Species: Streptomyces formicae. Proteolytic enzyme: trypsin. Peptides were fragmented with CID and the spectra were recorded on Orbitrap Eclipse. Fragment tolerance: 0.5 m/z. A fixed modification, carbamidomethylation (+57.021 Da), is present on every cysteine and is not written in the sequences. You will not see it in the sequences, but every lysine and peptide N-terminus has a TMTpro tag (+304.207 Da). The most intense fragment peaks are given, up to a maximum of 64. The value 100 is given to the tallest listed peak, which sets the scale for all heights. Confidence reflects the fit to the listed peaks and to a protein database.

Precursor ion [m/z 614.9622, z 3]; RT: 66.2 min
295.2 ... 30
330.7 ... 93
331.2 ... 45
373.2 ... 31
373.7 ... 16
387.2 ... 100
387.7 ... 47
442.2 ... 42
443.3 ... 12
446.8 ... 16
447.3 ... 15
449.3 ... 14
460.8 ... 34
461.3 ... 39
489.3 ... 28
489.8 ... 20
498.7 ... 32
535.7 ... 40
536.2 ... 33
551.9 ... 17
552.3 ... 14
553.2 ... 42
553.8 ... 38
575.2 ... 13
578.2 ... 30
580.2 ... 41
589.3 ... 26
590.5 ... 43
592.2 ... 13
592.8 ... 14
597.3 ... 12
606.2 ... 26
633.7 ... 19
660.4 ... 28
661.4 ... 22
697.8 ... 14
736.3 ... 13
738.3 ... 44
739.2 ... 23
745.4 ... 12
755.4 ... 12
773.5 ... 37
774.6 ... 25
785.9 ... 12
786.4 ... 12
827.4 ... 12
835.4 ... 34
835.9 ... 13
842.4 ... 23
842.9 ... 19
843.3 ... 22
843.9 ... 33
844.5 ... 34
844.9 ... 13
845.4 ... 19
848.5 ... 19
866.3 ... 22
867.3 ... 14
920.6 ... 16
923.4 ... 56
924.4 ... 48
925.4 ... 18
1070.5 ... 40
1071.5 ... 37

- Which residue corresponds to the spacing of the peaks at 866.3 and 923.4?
  Taking the difference yields 57.1, in agreement with glycine (G), residue mass 57.0.

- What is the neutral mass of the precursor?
  The m/z less the proton mass (1.00728), all multiplied by 3, is 1841.865 Da.

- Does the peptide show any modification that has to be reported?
  No modification to report.

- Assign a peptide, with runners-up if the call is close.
    HFAIFGQCENCR | firm, 99%

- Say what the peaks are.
  * 295.2 = b2²⁺
* 330.7 = b3²⁺
* 387.2 = b4²⁺
* 442.2 = b1
* 443.3 = b1 M+1
* 449.3 = y3
* 460.8 = b5²⁺
* 489.3 = b6²⁺
* 535.7 = y8²⁺
* 553.2 = b7²⁺
* 578.2 = y4
* 589.3 = b2
* 592.2 = y9²⁺
* 660.4 = b3
* 697.8 = b9²⁺
* 738.3 = y5
* 739.2 = y5 M+1
* 773.5 = b4
* 866.3 = y6
* 867.3 = y6 M+1
* 920.6 = b5
* 923.4 = y7
* 1070.5 = y8

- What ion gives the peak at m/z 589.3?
  Assignment for m/z 589.3: b2, i.e. the first 2 residues (HF), charge 1+.

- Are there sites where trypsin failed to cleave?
  Zero.

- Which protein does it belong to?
  Nickel uptake regulation protein NUR / Ferric uptake regulation protein FUR (KY5_3784c, A0A291QAY9), residues 133 to 144.